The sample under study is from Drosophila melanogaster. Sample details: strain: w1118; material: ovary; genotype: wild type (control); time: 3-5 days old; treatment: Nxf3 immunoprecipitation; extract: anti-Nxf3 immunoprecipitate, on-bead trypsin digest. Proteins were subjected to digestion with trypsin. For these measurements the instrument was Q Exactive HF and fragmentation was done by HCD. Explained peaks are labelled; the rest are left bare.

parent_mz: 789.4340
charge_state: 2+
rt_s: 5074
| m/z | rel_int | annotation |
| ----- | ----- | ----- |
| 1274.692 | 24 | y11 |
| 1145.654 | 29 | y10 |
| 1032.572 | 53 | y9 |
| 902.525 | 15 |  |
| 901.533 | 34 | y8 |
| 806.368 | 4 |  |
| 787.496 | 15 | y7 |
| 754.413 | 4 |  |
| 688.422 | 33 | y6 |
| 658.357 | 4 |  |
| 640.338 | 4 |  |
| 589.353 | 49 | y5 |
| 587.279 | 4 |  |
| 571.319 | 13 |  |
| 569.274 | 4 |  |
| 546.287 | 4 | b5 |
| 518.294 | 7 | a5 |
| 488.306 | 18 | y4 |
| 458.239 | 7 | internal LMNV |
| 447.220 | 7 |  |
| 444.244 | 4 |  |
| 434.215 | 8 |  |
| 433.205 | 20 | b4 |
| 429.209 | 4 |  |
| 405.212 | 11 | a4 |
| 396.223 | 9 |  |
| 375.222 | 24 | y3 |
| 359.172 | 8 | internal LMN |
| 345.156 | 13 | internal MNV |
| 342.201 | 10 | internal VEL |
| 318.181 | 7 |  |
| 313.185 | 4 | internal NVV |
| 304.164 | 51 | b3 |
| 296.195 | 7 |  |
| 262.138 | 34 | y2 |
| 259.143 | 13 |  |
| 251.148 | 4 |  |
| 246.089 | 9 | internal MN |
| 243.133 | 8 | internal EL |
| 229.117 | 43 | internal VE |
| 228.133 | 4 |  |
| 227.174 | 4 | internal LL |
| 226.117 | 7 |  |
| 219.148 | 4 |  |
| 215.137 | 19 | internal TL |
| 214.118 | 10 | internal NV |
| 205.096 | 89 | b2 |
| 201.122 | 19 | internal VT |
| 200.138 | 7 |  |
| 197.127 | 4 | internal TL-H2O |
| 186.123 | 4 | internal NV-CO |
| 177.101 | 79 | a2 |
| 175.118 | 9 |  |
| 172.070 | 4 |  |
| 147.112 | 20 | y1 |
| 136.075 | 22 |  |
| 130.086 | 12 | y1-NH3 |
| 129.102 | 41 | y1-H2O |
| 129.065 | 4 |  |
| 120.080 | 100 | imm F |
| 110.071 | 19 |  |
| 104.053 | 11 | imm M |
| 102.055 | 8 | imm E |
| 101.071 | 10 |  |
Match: GFVELMNVVTLLDK [high, 99%]
Modifications: none | Error: -0.0 ppm | Intensity explained: 82% | Backbone bonds with an ion: 12 of 13 | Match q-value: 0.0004 | Source protein: Nuclear pore complex protein Nup160 homolog (Nup160, Q9VKJ3) | Residues: 557-570 | Protein's organism: Drosophila melanogaster | Precursor neutral mass: 1576.853 Da